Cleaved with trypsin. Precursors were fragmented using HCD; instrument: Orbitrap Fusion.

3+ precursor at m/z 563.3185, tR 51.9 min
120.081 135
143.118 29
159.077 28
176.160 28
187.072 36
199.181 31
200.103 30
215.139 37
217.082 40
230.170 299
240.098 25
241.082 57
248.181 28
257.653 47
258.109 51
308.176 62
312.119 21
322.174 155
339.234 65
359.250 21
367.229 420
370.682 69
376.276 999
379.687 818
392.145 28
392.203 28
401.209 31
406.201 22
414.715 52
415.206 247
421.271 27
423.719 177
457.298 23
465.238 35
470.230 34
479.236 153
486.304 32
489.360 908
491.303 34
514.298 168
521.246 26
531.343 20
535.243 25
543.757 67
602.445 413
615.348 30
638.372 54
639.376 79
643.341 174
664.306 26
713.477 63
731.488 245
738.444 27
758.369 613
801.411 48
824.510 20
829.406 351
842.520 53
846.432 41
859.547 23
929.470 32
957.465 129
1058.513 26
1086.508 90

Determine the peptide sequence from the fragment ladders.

A precursor at m/z 563.3185 with charge 3+ means a neutral mass of 1686.934 Da.

From the C-terminus, the y series, with water plus one proton (19.018) as its origin:
y1 376.276: +357.258 = K(+229.16)
y2 489.360: +113.084 = L/I
y3 602.445: +113.085 = L/I
y4 731.488: +129.043 = E
y5 859.547: +128.059 = Q
What is left from the last y ion to MH+: 828.39 = a stretch that the mass alone does not identify

b series, read from the N-terminus, beginning at a proton (1.007):
b1 367.229: +366.222 = H with the terminal +229.16
b2 514.298: +147.069 = F
b3 643.341: +129.043 = E
b4 758.369: +115.028 = D
b5 829.406: +71.037 = A
b6 957.465: +128.059 = Q
b7 1086.508: +129.043 = E
Difference between MH+ less water and the last b ion: 583.42 = a stretch that the mass alone does not identify

With a calculated mass of 1686.935 Da, [TMT6plex]-HFEDAQELIK[TMT6plex] is the matched peptide. These steps cannot tell L from I.

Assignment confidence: 0.99
Marked peaks:
| m/z | ion |
|---|---|
| 120.081 | imm F |
| 159.077 | internal DA-CO |
| 187.072 | internal DA |
| 200.103 | internal AQ |
| 230.170 | intact tag |
| 240.098 | internal QE-H2O |
| 257.653 | b2++ |
| 258.109 | internal QE |
| 322.174 | b3++ |
| 339.234 | a1+ |
| 359.250 | y1-NH3+ |
| 367.229 | b1+ |
| 370.682 | b4-H2O++ |
| 376.276 | y1+ |
| 379.687 | b4++ |
| 392.145 | internal FED |
| 406.201 | b5-H2O++ |
| 415.206 | b5++ |
| 421.271 | y5-H2O++ |
| 470.230 | b6-H2O++ |
| 479.236 | b6++ |
| 486.304 | a2+ |
| 489.360 | y2+ |
| 514.298 | b2+ |
| 535.243 | b7-NH3++ |
| 543.757 | b7++ |
| 602.445 | y3+ |
| 615.348 | a3+ |
| 643.341 | b3+ |
| 713.477 | y4-H2O+ |
| 731.488 | y4+ |
| 758.369 | b4+ |
| 801.411 | a5+ |
| 829.406 | b5+ |
| 842.520 | y5-NH3+ |
| 859.547 | y5+ |
| 929.470 | a6+ |
| 957.465 | b6+ |
| 1058.513 | a7+ |
| 1086.508 | b7+ |